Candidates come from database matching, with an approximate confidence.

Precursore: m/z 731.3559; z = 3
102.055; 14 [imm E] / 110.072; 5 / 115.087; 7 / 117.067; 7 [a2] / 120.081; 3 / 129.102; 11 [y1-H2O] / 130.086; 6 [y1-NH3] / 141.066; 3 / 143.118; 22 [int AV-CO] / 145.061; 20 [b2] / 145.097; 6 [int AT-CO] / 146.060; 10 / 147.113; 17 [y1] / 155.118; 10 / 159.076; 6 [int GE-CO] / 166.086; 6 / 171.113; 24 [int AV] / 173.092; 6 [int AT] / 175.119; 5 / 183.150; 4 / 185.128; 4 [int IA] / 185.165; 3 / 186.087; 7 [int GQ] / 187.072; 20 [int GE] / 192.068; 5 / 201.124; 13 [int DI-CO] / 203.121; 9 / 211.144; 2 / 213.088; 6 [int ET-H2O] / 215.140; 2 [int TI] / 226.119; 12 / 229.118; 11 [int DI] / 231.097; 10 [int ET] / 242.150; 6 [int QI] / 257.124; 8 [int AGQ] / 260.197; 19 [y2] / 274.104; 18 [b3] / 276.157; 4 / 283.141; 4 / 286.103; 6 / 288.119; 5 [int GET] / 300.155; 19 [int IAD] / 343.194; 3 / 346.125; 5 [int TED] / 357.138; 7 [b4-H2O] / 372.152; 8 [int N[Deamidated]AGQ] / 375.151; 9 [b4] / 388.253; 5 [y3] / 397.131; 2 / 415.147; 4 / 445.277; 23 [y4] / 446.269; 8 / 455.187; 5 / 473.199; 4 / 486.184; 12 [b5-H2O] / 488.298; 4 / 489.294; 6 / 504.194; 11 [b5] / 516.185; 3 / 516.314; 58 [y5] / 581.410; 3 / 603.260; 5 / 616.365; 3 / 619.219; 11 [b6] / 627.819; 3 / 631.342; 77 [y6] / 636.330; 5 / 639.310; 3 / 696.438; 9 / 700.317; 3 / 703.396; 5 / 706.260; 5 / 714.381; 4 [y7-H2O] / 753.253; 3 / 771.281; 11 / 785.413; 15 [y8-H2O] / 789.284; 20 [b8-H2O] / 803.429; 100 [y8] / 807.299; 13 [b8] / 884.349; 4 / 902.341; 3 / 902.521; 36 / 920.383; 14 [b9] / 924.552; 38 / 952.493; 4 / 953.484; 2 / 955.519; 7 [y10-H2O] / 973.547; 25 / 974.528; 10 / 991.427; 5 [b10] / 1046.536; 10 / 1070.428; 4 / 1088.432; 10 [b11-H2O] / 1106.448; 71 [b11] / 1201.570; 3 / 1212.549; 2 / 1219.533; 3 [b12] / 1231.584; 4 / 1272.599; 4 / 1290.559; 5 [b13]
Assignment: SGETEDSTIADIAVATN[Deamidated]AGQIK, 0.99
Modifications: deamidation on N17
Precursor error: -1.5 ppm
Explained intensity: 70%
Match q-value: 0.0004
From protein: Enolase (eno, P37869)
Position in protein: 369-390
Residues the ladder does not order: S1-G2, S7-T8, A15-T16

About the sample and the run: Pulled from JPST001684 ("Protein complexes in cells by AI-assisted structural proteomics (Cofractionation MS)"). Organism: Bacillus subtilis subsp. subtilis str. 168. Sample details: strain: 168. Protein cleavage by trypsin. Recorded on Q Exactive.